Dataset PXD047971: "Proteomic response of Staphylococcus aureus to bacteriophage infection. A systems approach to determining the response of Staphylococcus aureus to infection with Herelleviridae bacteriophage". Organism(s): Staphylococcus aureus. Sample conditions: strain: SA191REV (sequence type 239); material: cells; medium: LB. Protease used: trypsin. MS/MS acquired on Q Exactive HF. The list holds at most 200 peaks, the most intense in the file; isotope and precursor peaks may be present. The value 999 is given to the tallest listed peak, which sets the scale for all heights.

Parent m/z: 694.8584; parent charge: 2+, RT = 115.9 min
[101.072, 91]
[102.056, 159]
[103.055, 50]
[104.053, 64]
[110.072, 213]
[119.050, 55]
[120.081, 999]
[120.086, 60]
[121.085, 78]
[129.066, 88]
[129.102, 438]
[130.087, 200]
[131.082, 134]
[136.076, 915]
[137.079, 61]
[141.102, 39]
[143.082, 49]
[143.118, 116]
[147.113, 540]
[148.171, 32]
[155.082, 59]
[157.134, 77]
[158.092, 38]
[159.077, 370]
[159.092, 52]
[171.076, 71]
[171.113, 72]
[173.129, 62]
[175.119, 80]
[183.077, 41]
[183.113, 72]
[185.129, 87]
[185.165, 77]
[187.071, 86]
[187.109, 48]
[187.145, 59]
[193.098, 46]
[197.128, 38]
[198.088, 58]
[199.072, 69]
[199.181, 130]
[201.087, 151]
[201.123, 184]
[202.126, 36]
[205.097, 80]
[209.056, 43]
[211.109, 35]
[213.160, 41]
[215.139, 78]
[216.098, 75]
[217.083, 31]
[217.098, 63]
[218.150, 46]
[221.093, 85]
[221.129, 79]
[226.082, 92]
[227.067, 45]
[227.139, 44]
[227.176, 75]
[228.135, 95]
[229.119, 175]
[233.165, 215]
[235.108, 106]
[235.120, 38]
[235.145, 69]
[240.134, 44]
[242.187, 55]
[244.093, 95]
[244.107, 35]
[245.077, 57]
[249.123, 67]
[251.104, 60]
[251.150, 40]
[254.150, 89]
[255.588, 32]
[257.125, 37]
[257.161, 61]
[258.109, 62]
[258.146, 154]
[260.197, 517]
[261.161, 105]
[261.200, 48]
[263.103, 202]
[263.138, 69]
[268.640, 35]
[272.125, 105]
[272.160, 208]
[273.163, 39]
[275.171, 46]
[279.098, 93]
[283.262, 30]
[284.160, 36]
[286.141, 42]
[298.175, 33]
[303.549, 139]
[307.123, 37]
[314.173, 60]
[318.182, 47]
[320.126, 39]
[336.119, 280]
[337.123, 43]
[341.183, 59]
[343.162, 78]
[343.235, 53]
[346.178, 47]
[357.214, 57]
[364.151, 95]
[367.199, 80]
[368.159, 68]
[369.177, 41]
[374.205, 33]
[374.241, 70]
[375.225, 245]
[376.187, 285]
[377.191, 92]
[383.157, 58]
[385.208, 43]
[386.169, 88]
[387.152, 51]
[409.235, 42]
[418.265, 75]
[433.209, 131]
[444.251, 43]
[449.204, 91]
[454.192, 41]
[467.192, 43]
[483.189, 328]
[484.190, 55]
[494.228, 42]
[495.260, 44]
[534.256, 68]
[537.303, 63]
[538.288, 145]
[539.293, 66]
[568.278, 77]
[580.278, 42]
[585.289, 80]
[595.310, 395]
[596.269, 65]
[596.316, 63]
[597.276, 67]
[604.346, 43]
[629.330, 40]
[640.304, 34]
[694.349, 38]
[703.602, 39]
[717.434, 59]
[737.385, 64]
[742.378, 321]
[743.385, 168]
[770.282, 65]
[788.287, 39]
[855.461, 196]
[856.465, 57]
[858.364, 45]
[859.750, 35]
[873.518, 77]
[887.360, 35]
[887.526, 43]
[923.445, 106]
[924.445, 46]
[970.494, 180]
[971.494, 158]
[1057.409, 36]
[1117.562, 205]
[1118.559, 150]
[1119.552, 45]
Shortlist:
1. TGIFDLFGYDLK - 0.99
Molecular formula: C67H97N13O19; Theoretical neutral mass: 1387.7024 Da; Error: -0.1 ppm; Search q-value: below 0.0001; Measured neutral mass: 1387.702 Da; Stretches of unproven order: T1-G2
Matched peaks:
- imm(F), 120.081
- imm(F) 13C, 121.085
- y1-H2O, 129.102
- y1-NH3, 130.087
- a2, 131.082
- imm(Y), 136.076
- imm(Y) 13C, 137.079
- int. GI-CO, 143.118
- y1, 147.113
- b2, 159.077
- int. GI, 171.113
- int. GY-CO, 193.098
- int. DL-CO, 201.123
- int. DL-CO 13C, 202.126
- int. FG, 205.097
- int. GY, 221.093
- int. DL, 229.119
- int. IF-CO, 233.165
- int. FD-CO, 235.108
- y2-H2O, 242.187
- int. YD-CO, 251.104
- b3-H2O, 254.150
- y2, 260.197
- int. IF, 261.161
- y2 13C, 261.200
- int. FD, 263.103
- b3, 272.160
- b3 13C, 273.163
- int. YD, 279.098
- int. GIF, 318.182
- int. GYD, 336.119
- int. GYD 13C, 337.123
- y3-H2O, 357.214
- int. FGY, 368.159
- y3, 375.225
- int. IFD, 376.187
- int. IFD 13C, 377.191
- int. GIFD, 433.209
- int. GYDL, 449.204
- int. FGYD, 483.189
- int. FGYD 13C, 484.190
- b5, 534.256
- y4, 538.288
- y4 13C, 539.293
- y5, 595.310
- y5 13C, 596.316
- b6-H2O, 629.330
- y6, 742.378
- y6 13C, 743.385
- y7, 855.461
- y7 13C, 856.465
- y8, 970.494
- y8 13C, 971.494
- y9, 1117.562
- y9 13C, 1118.559
Likely interfering peptide: IAEAEAAGADYVGEAEYVQK (3+), giving b2 185.129, y2 275.171, b3 314.173, y3 374.241, b4 385.208, y4 537.303, b6 585.289, y6 737.385, y8 923.445